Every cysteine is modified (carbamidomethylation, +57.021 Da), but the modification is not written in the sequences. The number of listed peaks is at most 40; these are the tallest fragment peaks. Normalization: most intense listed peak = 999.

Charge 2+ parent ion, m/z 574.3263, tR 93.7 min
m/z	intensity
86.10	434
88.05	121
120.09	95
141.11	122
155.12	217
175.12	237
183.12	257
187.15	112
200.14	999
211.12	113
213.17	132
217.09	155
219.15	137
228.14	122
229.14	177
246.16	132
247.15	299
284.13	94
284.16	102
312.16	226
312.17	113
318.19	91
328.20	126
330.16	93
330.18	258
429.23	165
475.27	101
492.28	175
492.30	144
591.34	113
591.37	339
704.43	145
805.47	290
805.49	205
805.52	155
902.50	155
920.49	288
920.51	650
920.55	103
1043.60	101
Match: NIDTLVFVAR
Est. probability: 99%
Modified residues: none
Precursor error: -1.4 ppm
Intensity explained: 54%
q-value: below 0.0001
Order taken from the database: N1-I2, F7-V8
Fragment assignments:
175.12	y1
200.14	a2
211.12	b2-NH3
219.15	int. VF-CO
228.14	b2
246.16	y2
247.15	int. VF
312.16	int. IDT-H2O
328.20	y3-NH3
330.16	int. IDT
429.23	int. DTLV
475.27	y4-NH3
492.30	y4
591.37	y5
704.43	y6
805.49	y7
902.50	b8
920.51	y8

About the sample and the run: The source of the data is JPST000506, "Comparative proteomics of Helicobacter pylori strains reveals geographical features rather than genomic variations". Recorded for this sample: organism: Helicobacter pylori. Digest: trypsin.